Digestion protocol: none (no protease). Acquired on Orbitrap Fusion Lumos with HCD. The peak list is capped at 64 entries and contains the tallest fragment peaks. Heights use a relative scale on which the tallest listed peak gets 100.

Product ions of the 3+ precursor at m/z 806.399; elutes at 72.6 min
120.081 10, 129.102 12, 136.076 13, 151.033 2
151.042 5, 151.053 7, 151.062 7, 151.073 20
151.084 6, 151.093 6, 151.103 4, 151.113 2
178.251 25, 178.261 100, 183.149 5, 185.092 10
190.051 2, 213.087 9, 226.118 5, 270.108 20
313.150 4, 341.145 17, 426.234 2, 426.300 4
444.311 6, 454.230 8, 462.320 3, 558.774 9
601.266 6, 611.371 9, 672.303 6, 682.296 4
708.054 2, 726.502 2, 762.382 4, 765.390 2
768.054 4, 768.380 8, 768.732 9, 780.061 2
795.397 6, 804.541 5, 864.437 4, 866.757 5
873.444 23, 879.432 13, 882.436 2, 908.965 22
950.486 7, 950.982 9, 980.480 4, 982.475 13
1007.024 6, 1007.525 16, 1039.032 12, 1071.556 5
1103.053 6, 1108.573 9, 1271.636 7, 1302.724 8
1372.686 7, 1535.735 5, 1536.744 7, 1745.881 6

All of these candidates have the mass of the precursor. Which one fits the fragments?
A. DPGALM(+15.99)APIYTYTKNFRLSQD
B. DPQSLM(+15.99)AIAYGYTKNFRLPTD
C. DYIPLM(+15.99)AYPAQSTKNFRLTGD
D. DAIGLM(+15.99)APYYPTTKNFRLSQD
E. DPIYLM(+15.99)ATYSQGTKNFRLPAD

Answer: A, DPGALM(+15.99)APIYTYTKNFRLSQD. Matched b and y ions stand at 21 for A, 4 for B, 0 for C, 4 for D and 2 for E.

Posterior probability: 99%
Peak identities:
ion	m/z
immonium F	120.081
immonium Y	136.076
a2	185.092
b2	213.087
int. PGA	226.118
b3	270.108
a4	313.150
b4	341.145
a5	426.234
b5	454.230
b6	601.266
b7	672.303
y6	765.390
y20(3+)	768.054
y12(2+)	768.380
y14(2+)	873.444
y7	879.432
b9	882.436
y15(2+)	908.965
y16-64(2+)	950.486
y16-64(2+) isotope	950.982
y16(2+)	982.475
y17-64(2+)	1007.024
y8	1007.525
y17(2+)	1039.032
y19(2+)	1103.053
y9	1108.573
y10	1271.636
y11	1372.686
y12	1535.735
y12 isotope	1536.744
y14	1745.881